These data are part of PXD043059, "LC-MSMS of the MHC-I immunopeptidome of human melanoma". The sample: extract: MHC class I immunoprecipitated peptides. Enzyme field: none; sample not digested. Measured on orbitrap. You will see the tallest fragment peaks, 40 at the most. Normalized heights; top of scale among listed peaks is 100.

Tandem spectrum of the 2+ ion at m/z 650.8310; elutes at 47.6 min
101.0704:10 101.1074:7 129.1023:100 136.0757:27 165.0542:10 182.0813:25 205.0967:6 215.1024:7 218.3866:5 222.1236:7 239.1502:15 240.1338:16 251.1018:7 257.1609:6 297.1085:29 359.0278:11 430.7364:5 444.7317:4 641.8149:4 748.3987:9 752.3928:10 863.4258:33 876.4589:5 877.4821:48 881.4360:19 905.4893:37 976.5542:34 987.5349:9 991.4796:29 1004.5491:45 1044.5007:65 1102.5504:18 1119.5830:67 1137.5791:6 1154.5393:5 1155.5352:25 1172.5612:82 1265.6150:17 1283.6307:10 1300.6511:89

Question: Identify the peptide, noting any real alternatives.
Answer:
- KQYERSIVDY (prob. 99%)

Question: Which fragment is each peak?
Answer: 101.07 is imm Q; 101.11 is a1; 136.08 is imm Y; 182.08 is y1; 215.10 is int. VD; 239.15 is b2-H2O; 240.13 is b2-NH3; 257.16 is b2; 297.11 is y2; 444.73 is b7-NH3 2+; 752.39 is y6; 863.43 is y7-H2O; 881.44 is y7; 905.49 is b7; 976.55 is a8; 987.53 is b8-NH3; 1004.55 is b8; 1044.50 is y8; 1102.55 is b9-NH3; 1119.58 is b9; 1154.54 is y9-H2O; 1155.54 is y9-NH3; 1172.56 is y9; 1300.65 is parent